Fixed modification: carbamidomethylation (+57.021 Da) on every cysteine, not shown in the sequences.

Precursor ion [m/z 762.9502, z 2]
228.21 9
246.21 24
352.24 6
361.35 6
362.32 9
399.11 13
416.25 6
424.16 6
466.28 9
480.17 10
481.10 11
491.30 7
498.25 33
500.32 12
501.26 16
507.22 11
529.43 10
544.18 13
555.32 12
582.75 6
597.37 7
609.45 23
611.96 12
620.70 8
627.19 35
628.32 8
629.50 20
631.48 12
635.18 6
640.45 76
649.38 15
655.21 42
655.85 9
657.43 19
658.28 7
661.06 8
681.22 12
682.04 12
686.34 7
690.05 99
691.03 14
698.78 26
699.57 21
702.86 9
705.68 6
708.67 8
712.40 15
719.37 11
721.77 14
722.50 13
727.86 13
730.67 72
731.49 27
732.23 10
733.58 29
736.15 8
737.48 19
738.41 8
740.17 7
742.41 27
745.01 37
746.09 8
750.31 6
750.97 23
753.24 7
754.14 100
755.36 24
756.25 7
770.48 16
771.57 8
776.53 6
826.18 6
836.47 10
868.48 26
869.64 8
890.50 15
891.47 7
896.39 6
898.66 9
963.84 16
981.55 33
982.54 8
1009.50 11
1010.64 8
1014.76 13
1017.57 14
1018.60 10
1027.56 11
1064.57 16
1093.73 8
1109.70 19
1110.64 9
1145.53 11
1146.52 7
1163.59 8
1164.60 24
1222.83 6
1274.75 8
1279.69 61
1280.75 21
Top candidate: SKSLQLIKEHDVK
Estimated confidence: 50%
Close rivals: SKSIQLIKEHDVK (50%)
I/L variants: identical fragment masses.
Peak assignments for the leading candidate: 228.21 is y2-H2O; 246.21 is y2; 361.35 is y3; 399.11 is b4-NH3; 416.25 is b4; 491.30 is y8²⁺; 498.25 is y4; 544.18 is b5; 555.32 is y9²⁺; 611.96 is y10²⁺; 627.19 is y5; 628.32 is y5 13C; 640.45 is b11²⁺; 655.21 is y11²⁺; 657.43 is b6; 658.28 is b6 13C; 690.05 is b12²⁺; 719.37 is y12²⁺; 754.14 is prec-H2O²⁺; 755.36 is y6; 756.25 is y6 13C; 770.48 is b7; 771.57 is b7 13C; 868.48 is y7; 869.64 is y7 13C; 898.66 is b8; 981.55 is y8; 982.54 is y8 13C; 1009.50 is b9-H2O; 1027.56 is b9; 1109.70 is y9; 1110.64 is y9 13C; 1164.60 is b10; 1222.83 is y10; 1279.69 is b11; 1280.75 is b11 13C

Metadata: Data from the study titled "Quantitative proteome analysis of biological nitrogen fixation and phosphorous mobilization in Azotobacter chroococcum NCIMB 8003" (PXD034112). The sample: organism: Azotobacter chroococcum; strain: NCIMB 8003; material: cells. The peptides come from proteins digested with trypsin. Run on Orbitrap Fusion, fragmented with CID. Fragment masses are of low resolution, good to about 0.5 m/z.